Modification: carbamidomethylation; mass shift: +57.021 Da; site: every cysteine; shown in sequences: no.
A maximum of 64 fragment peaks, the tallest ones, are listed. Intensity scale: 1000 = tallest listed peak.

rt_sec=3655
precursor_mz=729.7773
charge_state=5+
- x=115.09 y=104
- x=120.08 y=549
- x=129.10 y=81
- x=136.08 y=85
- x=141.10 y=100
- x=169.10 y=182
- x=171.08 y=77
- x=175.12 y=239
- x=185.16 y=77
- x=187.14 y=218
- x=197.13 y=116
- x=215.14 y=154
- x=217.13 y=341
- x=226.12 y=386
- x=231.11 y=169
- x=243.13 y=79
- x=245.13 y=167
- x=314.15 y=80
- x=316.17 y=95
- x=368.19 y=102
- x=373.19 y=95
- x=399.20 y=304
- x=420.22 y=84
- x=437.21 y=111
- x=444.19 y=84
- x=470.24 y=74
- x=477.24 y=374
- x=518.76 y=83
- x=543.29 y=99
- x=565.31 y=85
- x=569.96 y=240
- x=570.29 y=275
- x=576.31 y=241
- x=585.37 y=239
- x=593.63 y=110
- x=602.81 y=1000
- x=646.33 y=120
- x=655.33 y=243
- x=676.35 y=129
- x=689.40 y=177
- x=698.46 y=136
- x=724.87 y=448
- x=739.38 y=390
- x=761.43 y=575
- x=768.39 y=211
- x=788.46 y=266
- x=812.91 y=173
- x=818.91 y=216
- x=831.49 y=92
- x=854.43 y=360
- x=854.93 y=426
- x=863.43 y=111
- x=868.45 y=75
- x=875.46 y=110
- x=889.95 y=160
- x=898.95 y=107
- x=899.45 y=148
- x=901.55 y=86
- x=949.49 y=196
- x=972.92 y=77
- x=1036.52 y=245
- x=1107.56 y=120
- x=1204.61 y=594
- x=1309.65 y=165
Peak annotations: y11^2 = 602.81, y11 = 1204.61, y6 = 761.43, F immonium = 120.08, y13^2 = 724.87, b17-18^2 iso1 = 854.93, b15^2 = 739.38, b2 = 226.12, b17-18^2 = 854.43, internal PF-28 = 217.13, y9 = 1036.52, b13^2 = 655.33, y1 = 175.12, internal LT-28 = 187.14, y15^2 = 818.91, y14^2 = 768.39, y8 = 949.49, internal PA = 169.10, b16^2 = 812.91, internal PF = 245.13, b13 = 1309.65, b18-18^2 = 889.95, internal LT = 215.14, b18^2 iso1 = 899.45, y12^2 = 676.35, y10 = 1107.56, b13-18^2 = 646.33, internal PV = 197.13, y3 = 437.21, b17^2 = 863.43, y16^2 = 875.46, b18^2 = 898.95, internal PA-28 = 141.10, b5 = 543.29, b3 = 373.19, internal PAF = 316.17, y4 = 565.31, internal PASGM = 444.19, y9^2 = 518.76
Candidate: PQFGLGELSAHATPAFTAVLTSPFPASGMPVKFDR
How sure: confident, 99%
Elemental formula: C168H254N42O47S
Theoretical neutral mass: 3643.8497 Da
Precursor mass error: +0.1 ppm
Matched intensity: 72%
Observed mass: 3643.850 Da

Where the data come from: Sample species: Homo sapiens. The proteins were cleaved with trypsin. Peptides were fragmented with HCD.